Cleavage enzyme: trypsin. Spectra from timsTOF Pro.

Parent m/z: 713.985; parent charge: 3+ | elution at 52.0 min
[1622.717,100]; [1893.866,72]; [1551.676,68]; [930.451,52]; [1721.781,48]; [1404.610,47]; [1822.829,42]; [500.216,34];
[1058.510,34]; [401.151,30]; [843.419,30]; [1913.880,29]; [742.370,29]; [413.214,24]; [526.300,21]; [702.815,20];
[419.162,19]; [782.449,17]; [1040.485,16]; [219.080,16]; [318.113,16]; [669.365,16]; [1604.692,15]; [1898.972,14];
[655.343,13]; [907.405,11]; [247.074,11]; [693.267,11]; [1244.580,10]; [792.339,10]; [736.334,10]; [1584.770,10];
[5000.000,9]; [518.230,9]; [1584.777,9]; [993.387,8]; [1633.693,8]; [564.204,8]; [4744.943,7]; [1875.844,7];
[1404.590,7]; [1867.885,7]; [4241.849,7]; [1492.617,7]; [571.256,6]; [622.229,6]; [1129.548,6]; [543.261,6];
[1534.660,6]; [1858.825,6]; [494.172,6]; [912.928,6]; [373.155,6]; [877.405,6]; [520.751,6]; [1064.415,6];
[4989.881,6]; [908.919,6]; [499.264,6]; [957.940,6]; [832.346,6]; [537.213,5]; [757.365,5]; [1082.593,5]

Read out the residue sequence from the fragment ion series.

From precursor m/z 713.985 and charge 3+, the neutral mass comes to 2138.933 Da.

Starting from water plus a proton (19.018), the y series reads from the C-terminus:
y? 413.214: +394.196 = a stretch of undetermined residues
y? 526.300: +113.086 = L/I
y? 655.343: +129.043 = E
y? 742.370: +87.027 = S
y? 843.419: +101.049 = T
y? 930.451: +87.032 = S
y? 1058.510: +128.059 = Q
y? 1129.548: +71.038 = A
y? 1244.580: +115.032 = D
y? 1404.610: +160.030 = C(+57.02)
y? 1551.676: +147.066 = F
y? 1622.717: +71.041 = A
y? 1721.781: +99.064 = V
y? 1822.829: +101.048 = T
y? 1893.866: +71.037 = A
Between the last y ion and the whole peptide (MH+): 246.07 = a gap consistent with D + M

b series (read from the N-terminus; start 1.007, a proton):
b2 247.074: +246.067 = a gap consistent with D + M
b3 318.113: +71.039 = A
b4 419.162: +101.049 = T
b5 518.230: +99.068 = V
b7 736.334: +218.104 = a gap consistent with A + F

What the steps support is <gap 246.067>ATVAFC(+57.02)DAQSTSEL<gap 394.196>; they leave the rest open. Mass does not tell L from I, so L stands for either.

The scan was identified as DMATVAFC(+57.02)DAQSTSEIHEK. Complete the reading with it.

DM weighs 246.067, for the gap of 246.067.
HEK weighs 394.196, for the gap of 394.196.
Calculated mass 2138.925 Da; observed 2138.933 Da.

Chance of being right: 99%
Ion assignments:
413.21,y3
526.30,y4
655.34,y5
742.37,y6
843.42,y7
930.45,y8
1058.51,y9
1129.55,y10
1244.58,y11
1404.61,y12
702.82,y12++
1551.68,y13
1622.72,y14
1721.78,y15
1822.83,y16
1893.87,y17
247.07,b2
318.11,b3
419.16,b4
518.23,b5
736.33,b7
520.75,y9-H2O++
1534.66,y13-NH3
1604.69,y14-H2O
1875.84,y17-H2O
401.15,b4-H2O
500.22,b5-H2O
571.26,b6-H2O
993.39,b9-H2O
1064.42,b10-H2O
219.08,a2
494.17,int(AFC(+57.02)D)